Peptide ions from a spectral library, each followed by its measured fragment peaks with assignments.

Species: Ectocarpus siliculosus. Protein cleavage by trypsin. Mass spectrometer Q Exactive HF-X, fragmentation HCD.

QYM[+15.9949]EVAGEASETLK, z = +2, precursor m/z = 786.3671
• 110.072 | 6%
• 115.087 | 6%
• 120.081 | 14%
• 129.066 | 10% "AG internal"
• 129.102 | 36% "y1-H2O"
• 130.087 | 11% "y1-NH3"
• 131.081 | 8% "AS-CO internal"
• 136.076 | 17% "imm. Y"
• 147.113 | 21% "y1"
• 155.082 | 6%
• 159.077 | 8% "AS internal"
• 162.059 | 14%
• 172.108 | 8%
• 175.119 | 31%
• 178.052 | 9%
• 187.072 | 5% "GE internal"
• 198.088 | 9%
• 210.026 | 24%
• 215.761 | 21%
• 216.099 | 6%
• 230.079 | 6%
• 245.125 | 6%
• 246.125 | 10%
• 247.107 | 17%
• 258.107 | 5% "AGE internal"
• 260.197 | 9% "y2"
• 264.134 | 30% "a2"
• 267.114 | 8%
• 269.126 | 6%
• 274.119 | 12% "b2-H2O"
• 277.085 | 33% "M[+15.9949]E internal"
• 285.120 | 12%
• 292.130 | 17% "b2"
• 302.257 | 6%
• 302.291 | 8%
• 356.158 | 10%
• 358.142 | 10% "M[+15.9949]EV-H2O internal"
• 361.245 | 17% "y3"
• 375.167 | 10% "b3-CH4SO"
• 376.156 | 13% "M[+15.9949]EV internal"
• 387.188 | 7%
• 422.138 | 92% "b3-NH3"
• 460.287 | 8%
• 487.187 | 8%
• 490.289 | 9% "y4"
• 500.275 | 8%
• 514.371 | 16%
• 523.187 | 6%
• 527.259 | 10%
• 550.201 | 11% "b4-H2O"
• 551.180 | 53% "b4-NH3"
• 551.265 | 6%
• 560.310 | 5%
• 577.318 | 15% "y5"
• 586.247 | 7%
• 600.797 | 6%
• 622.270 | 9%
• 628.888 | 86%
• 636.313 | 8%
• 642.138 | 5%
• 646.273 | 7%
• 647.345 | 13%
• 648.358 | 22% "y6"
• 649.260 | 9% "b5-H2O"
• 650.253 | 14% "b5-NH3"
• 673.288 | 5%
• 679.826 | 10%
• 723.338 | 12%
• 745.362 | 27%
• 758.387 | 5%
• 759.365 | 7%
• 760.345 | 6%
• 767.044 | 6%
• 769.342 | 8%
• 772.374 | 7%
• 777.362 | 71% "p-H2O++"
• 794.417 | 21%
• 834.421 | 70% "y8"
• 893.936 | 8%
• 905.457 | 100% "y9"
• 910.405 | 6%
• 913.417 | 6%
• 921.938 | 7%
• 922.467 | 40%
• 950.457 | 38%
• 1004.534 | 28% "y10"
• 1005.522 | 13%
• 1036.489 | 8%
• 1048.983 | 13%
• 1049.498 | 10%
• 1053.520 | 31%
• 1057.496 | 15%
• 1115.537 | 7%
• 1116.530 | 7%
• 1133.571 | 21% "y11"
• 1200.582 | 35%
• 1216.596 | 14%
• 1271.614 | 8%
• 1280.596 | 15% "y12"
• 1358.665 | 7%
Confidence in the match: firm, 99%

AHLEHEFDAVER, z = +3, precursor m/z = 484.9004
• 101.071 | 3%
• 102.056 | 9% "imm. E"
• 102.092 | 5%
• 110.072 | 15% "imm. H"
• 119.082 | 5%
• 120.081 | 23% "imm. F"
• 123.117 | 7%
• 129.103 | 30%
• 130.086 | 4%
• 136.076 | 26%
• 141.102 | 3%
• 143.119 | 5%
• 147.113 | 8%
• 158.093 | 2% "y1-NH3"
• 166.061 | 4%
• 166.159 | 3%
• 169.097 | 3%
• 169.134 | 3%
• 171.076 | 4%
• 173.129 | 12%
• 175.119 | 19% "y1"
• 181.109 | 5% "a2"
• 184.170 | 5%
• 192.077 | 6%
• 193.097 | 3%
• 197.129 | 2%
• 199.072 | 3%
• 201.123 | 4%
• 202.108 | 100%
• 202.124 | 2%
• 207.112 | 6%
• 209.104 | 15% "b2"
• 210.025 | 2%
• 228.125 | 5%
• 234.124 | 6%
• 242.186 | 2%
• 262.086 | 4%
• 267.110 | 4%
• 275.956 | 4%
• 280.651 | 4%
• 284.186 | 46%
• 285.181 | 17%
• 287.136 | 2% "y2-NH3"
• 294.648 | 7% "b5++"
• 302.196 | 2%
• 304.162 | 3% "y2"
• 307.929 | 9%
• 322.189 | 2% "b3"
• 323.650 | 3%
• 324.217 | 16%
• 333.943 | 2%
• 359.169 | 5% "b6++"
• 367.260 | 12%
• 368.758 | 6%
• 375.236 | 11%
• 375.766 | 8%
• 376.274 | 2%
• 380.193 | 3% "HLE internal"
• 385.269 | 8%
• 402.213 | 2%
• 403.229 | 4% "y3"
• 408.189 | 3%
• 451.230 | 3% "b4"
• 454.696 | 2%
• 461.225 | 5% "y11+++"
• 468.245 | 4%
• 474.256 | 9%
• 475.270 | 3%
• 478.924 | 10%
• 490.217 | 3% "b8++"
• 499.249 | 2%
• 501.731 | 5% "y8++"
• 502.239 | 4%
• 509.299 | 14%
• 532.327 | 6%
• 539.283 | 2%
• 549.151 | 2%
• 557.249 | 2% "y9-H2O++"
• 560.293 | 3% "a5"
• 568.782 | 2%
• 576.319 | 4%
• 588.282 | 3% "b5"
• 589.294 | 13% "y5"
• 590.826 | 3%
• 599.379 | 5%
• 619.339 | 6%
• 622.800 | 4% "y10++"
• 637.360 | 4%
• 653.324 | 6%
• 662.853 | 3%
• 699.364 | 3%
• 705.360 | 4%
• 706.370 | 7%
• 734.376 | 3%
• 736.364 | 10% "y6"
• 752.387 | 3%
• 767.389 | 3%
• 772.435 | 2%
• 863.409 | 3%
• 865.398 | 4% "y7"
Confidence in the match: firm, 99%